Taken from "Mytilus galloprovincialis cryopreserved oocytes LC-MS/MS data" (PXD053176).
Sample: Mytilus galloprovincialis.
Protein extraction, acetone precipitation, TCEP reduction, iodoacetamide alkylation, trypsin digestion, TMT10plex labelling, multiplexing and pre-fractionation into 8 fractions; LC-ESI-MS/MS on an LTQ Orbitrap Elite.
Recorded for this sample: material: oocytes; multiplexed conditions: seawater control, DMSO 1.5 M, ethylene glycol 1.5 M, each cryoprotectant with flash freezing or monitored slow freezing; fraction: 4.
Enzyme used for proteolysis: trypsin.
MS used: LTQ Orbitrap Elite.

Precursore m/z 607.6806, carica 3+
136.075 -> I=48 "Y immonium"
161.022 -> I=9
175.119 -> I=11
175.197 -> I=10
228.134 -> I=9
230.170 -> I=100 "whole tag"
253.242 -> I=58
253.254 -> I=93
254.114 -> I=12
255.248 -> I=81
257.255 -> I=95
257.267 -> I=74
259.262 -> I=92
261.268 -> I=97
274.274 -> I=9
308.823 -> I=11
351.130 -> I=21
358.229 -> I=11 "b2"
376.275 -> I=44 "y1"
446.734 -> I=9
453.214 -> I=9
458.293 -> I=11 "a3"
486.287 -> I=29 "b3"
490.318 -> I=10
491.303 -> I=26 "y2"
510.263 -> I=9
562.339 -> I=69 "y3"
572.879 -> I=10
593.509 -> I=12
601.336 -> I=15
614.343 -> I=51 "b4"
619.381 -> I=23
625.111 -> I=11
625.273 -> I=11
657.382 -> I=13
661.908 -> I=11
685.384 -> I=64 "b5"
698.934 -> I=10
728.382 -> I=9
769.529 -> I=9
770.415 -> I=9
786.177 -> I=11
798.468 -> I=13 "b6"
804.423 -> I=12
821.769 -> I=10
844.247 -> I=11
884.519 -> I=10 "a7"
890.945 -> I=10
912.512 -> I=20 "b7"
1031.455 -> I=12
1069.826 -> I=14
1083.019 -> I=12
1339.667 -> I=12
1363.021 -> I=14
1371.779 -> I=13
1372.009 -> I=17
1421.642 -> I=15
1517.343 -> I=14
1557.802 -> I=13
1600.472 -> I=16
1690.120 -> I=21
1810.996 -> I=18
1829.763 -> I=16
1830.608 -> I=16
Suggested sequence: [TMT6plex]-AGQQALNAYLADK[TMT6plex]
Assignment confidence: confident, 99%
Close rivals: none found
Formula: C75[13C]8H135N19[15N]2O24 | Mass error: +0.1 ppm | Matched intensity: 30% | Bond coverage: 9 of 12 | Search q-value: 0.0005 | Protein: Elongation factor 1-beta (MGAL_10B089654, A0A8B6H785) | Taxon: Mytilus galloprovincialis | Observed mass: 1820.020 Da | Stretches of unproven order: A1-G2, A8-L10